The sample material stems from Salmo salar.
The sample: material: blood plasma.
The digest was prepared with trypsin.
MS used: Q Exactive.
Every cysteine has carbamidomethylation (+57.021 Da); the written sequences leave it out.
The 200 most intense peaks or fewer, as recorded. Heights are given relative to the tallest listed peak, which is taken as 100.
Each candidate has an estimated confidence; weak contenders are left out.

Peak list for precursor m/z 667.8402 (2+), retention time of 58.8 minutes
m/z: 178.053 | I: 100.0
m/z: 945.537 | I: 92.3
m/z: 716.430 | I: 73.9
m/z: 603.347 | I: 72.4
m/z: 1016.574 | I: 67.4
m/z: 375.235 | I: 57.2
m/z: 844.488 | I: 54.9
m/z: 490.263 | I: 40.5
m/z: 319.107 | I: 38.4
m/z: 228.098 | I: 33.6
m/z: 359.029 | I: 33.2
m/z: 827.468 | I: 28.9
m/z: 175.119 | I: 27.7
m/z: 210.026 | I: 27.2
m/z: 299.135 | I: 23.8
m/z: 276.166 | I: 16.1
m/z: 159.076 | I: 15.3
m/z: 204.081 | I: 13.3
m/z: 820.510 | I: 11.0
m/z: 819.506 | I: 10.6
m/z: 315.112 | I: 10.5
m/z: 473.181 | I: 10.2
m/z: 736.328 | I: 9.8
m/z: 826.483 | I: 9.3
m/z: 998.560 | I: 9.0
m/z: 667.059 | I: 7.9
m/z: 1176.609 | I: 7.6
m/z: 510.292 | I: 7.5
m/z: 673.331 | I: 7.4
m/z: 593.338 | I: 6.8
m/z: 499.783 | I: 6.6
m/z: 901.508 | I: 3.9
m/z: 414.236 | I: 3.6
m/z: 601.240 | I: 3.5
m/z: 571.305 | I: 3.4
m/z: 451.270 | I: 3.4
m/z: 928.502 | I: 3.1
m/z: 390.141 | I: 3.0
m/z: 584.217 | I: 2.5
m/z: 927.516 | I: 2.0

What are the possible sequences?
TGCATQIIDVTR, 0.99

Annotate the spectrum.
  945.537 y8
  716.430 y6
  603.347 y5
  1016.574 y9
  375.235 y3
  844.488 y7
  490.263 y4
  319.107 b3
  827.468 y7-NH3
  175.119 y1
  276.166 y2
  159.076 b2
  473.181 b5-H2O
  826.483 y7-H2O
  998.560 y9-H2O
  1176.609 y10
  499.783 y9-H2O^2
  414.236 y7-NH3^2
  601.240 b6-H2O
  928.502 y8-NH3
  390.141 b4

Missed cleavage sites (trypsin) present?
None were missed.